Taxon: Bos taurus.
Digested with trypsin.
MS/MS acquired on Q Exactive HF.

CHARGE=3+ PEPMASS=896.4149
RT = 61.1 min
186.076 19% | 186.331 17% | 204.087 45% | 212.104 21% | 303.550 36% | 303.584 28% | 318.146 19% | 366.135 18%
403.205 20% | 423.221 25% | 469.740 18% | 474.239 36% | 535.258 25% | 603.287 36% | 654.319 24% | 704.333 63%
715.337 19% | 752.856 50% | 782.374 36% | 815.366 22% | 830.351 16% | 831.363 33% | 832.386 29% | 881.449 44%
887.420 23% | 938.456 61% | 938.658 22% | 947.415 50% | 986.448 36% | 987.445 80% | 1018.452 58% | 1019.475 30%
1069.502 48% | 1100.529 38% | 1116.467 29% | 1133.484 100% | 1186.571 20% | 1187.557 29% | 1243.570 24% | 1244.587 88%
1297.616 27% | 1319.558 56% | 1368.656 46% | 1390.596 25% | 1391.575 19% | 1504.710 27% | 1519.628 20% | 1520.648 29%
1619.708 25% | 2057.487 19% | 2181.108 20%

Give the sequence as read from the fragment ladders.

With m/z 896.4149 and charge 3+, the precursor has a neutral mass of 2686.223 Da.

Reading the y ions from the C-terminus, with water plus a proton (19.018) as the start:
y? 403.205: +384.187 = a gap, left open
y? 474.239: +71.034 = A
y? 603.287: +129.048 = E
y? 704.333: +101.046 = T
y? 832.386: +128.053 = Q
y? 947.415: +115.029 = D
y? 1018.452: +71.037 = A
y? 1133.484: +115.032 = D
y? 1319.558: +186.074 = W
y? 1390.596: +71.038 = A
y? 1519.628: +129.032 = E
Delta (MH+ - last y): 1167.60 = a gap, left open

With a proton (1.007) as the starting point, the b ladder from the N-terminus reads:
b? 654.319: +653.312 = a gap, left open
b? 782.374: +128.055 = Q
b? 881.449: +99.075 = V
b? 938.456: +57.007 = G
b? 1069.502: +131.046 = M
b? 1297.616: +228.114 = a gap that could be D + L/I, or E + V
b? 1368.656: +71.040 = A

b 1069.502 plus y 1519.628 differs from the neutral mass plus two protons by 99.11 = V

That gives {653.312}QVGMVEAWDADQTEA{384.187}; these steps do not settle the rest.

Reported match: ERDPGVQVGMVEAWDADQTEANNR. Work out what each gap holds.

The gap of 653.312 is ERDPGV, calculated 653.313.
The gap of 384.187 is NNR, calculated 384.187.
Its calculated mass is 2686.204 Da, and the precursor gives 2686.223.

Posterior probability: 90%
Identified fragments: y3 403.205; b9(2+) 469.740; y4 474.239; b10(2+) 535.258; y5 603.287; b6 654.319; y6 704.333; b7 782.374; y7-NH3 815.366; y7 832.386; b8 881.449; b9 938.456; y8 947.415; y9 1018.452; b10 1069.502; y10-NH3 1116.467; y10 1133.484; b12 1297.616; y11 1319.558; b13 1368.656; y12 1390.596; y13 1519.628